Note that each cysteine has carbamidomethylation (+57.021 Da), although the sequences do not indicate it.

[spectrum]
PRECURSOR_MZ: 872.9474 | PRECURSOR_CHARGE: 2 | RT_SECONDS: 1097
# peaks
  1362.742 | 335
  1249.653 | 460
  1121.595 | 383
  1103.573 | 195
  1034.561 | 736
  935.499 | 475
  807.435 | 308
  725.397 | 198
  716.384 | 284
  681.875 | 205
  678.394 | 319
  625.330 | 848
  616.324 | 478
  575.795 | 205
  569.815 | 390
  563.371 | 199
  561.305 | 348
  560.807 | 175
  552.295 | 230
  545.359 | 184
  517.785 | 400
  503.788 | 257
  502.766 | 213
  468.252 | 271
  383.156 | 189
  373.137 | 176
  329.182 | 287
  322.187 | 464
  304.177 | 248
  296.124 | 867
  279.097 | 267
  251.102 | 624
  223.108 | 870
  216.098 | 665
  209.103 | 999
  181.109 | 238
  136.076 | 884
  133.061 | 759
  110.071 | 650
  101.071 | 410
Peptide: HAIKIDEQVSQISYN
Confidence: 0.99
PTMs: none | Theoretical neutral mass: 1743.8792 Da | Error: +0.6 ppm | Bond coverage: 12 of 14 | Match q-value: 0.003 | Measured neutral mass: 1743.880 Da | Cleavage: one end was not made by the enzyme | Order taken from the database: H1-A2, K4-I5
Fragment ions:
209.103: b2
136.076: immonium Y
223.108: int SY-CO
296.124: y2
625.330: b11++
133.061: y1
1034.561: b9
216.098: int SQ
110.071: immonium H
251.102: int SY
616.324: b11-H2O++
935.499: b8
322.187: b3
1249.653: b11
101.071: immonium Q
517.785: b9++
1121.595: b10
561.305: b10++
1362.742: b12
678.394: b6
807.435: b7
329.182: int SQI
716.384: b13-H2O++
468.252: b8++
279.097: y2-NH3
304.177: b3-H2O
181.109: a2
552.295: b10-H2O++
681.875: b12++
563.371: b5
383.156: y3
545.359: b5-H2O
373.137: int DEQ

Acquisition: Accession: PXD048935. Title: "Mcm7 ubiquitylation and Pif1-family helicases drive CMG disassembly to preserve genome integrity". The sample was sourced from Saccharomyces cerevisiae. Sample conditions: strain: W303 background; material: cell extract immunoprecipitate; time: mid S-phase; extract: IgG immunoprecipitation, gel lane cut into 40 slices. The digest was prepared with trypsin. Which instrument? Orbitrap Exploris 480.